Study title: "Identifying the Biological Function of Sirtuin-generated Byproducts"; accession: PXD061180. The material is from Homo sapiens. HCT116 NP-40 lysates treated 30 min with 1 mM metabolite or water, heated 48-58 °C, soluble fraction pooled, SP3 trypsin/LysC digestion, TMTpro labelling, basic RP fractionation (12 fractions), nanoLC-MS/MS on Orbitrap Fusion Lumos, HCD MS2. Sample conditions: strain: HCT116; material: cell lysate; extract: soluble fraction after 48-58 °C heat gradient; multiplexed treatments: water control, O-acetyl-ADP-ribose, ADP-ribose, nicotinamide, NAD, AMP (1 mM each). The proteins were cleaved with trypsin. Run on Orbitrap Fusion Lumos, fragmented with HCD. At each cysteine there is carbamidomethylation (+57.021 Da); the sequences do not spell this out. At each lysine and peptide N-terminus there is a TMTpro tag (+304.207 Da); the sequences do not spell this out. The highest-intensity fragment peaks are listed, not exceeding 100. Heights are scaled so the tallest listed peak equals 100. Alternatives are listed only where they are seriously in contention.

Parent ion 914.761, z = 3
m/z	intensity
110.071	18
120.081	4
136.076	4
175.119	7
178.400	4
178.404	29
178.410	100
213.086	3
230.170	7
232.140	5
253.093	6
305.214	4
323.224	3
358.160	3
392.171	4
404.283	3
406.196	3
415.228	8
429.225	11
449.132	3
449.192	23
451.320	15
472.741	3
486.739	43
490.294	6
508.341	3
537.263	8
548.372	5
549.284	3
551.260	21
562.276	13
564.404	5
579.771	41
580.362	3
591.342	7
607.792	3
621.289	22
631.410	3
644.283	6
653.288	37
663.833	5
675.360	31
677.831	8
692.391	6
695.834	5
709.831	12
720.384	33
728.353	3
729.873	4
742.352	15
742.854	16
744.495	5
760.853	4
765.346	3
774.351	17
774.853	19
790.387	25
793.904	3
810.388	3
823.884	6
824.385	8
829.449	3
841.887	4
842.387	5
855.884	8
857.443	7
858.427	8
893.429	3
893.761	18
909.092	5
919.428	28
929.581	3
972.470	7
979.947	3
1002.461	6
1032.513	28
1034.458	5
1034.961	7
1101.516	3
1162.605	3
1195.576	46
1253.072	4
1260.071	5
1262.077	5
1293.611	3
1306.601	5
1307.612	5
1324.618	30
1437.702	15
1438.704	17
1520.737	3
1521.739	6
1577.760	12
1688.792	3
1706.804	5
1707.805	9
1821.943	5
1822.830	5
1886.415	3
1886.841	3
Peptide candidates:
#1 GQTEHDEGM[Oxidation]LEYLEDIIGCGR: 0.99
Matched intensity: 61% | Backbone bonds with an ion: 19 of 20 | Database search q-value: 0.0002 | Neutral mass: 2741.261 Da | Stretches of unproven order: G1-Q2
Matched peaks:
- y1, 175.12
- y2, 232.14
- y3, 392.17
- y4, 449.19
- y5, 562.28
- y6, 675.36
- y7, 790.39
- y8, 919.43
- y9, 1032.51
- y10, 1195.58
- y11, 1324.62
- y12, 1437.70
- b2, 490.29
- b3, 591.34
- b4, 720.38
- b5, 857.44
- b5++, 429.23
- b6, 972.47
- b6++, 486.74
- b7, 1101.52
- b7++, 551.26
- b8++, 579.77
- b9++, 653.29
- b10++, 709.83
- b11++, 774.35
- b12++, 855.88
- b15++, 1034.46
- y11-H2O, 1306.60
- y13-CH4SO, 1520.74
- y14-CH4SO, 1577.76
- y15-CH4SO, 1706.80
- b9-H2O++, 644.28
- b11-H2O++, 765.35
- a4, 692.39
- a5, 829.45
- precursor-CH4SO+++, 893.43
- precursor-NH3+++, 909.09
- int(HD), 253.09
- int(LED), 358.16
- int(LEY), 406.20
- int(DEGM[Oxidation]), 449.13
- immonium H, 110.07
- immonium Y, 136.08
- cleaved tag, 305.21
- b11++ 13C, 774.85
- b15++ 13C, 1034.96
- y11-H2O 13C, 1307.61
- y12 13C, 1438.70
- y15-CH4SO 13C, 1707.81